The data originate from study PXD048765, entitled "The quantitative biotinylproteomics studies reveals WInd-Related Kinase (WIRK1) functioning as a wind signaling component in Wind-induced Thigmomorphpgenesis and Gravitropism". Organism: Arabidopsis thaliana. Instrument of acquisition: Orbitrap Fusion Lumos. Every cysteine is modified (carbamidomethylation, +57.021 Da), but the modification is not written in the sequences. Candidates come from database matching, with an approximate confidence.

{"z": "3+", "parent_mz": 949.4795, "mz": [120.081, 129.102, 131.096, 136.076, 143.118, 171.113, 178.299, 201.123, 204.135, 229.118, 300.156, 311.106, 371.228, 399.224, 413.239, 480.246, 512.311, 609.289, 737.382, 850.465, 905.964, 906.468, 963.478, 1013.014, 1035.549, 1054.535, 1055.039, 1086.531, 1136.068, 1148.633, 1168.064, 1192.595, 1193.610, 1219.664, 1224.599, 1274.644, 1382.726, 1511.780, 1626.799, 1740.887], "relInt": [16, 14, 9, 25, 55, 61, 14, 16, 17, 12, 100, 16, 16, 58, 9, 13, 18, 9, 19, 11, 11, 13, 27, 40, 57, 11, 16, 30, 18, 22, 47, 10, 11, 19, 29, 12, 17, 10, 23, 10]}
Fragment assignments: 204.135: y2 +GK, 480.246: y4 +FE, 609.289: y5 +E, 737.382: y6 +K, 850.465: y7 +L, 1035.549: y9 +GQ, 1148.633: y10 +I, 1219.664: y11 +A, 1382.726: y12 +Y, 1511.780: y13 +E, 1626.799: y14 +D, 905.964: y16++ +AI, 963.478: y17++ +D, 1013.014: y18++ +V, 1086.531: y19++ +M[+15.9949], 1168.064: y20++ +Y, 1224.599: y21++ +L, 171.113: b2 +GI, 300.156: b3 +E, 399.224: b4 +V, 512.311: b5 +L, 129.102: y1-H2O, 1054.535: y19-CH4SO++, 1136.068: y20-CH4SO++, 1192.595: y21-CH4SO++, 143.118: a2, 371.228: a4, 201.123: internal EV-CO, 229.118: internal EV, 311.106: internal YM[+15.9949], 120.081: F immonium, 136.076: Y immonium, 906.468: y16++ isotope, 1055.039: y19-CH4SO++ isotope
Possible sequences:
1. GIEVLYM[+15.9949]VDAIDEYAIGQLKEFEGK | high
Modifications: oxidation on M7
Elemental formula: C129H200N28O42S
Monoisotopic mass: 2845.4096 Da
Error: +2.5 ppm
Intensity explained: 93%
Neutral mass: 2845.417 Da
Stretches of unproven order: G1-I2, A10-I11, G17-Q18, F22-E23, G24-K25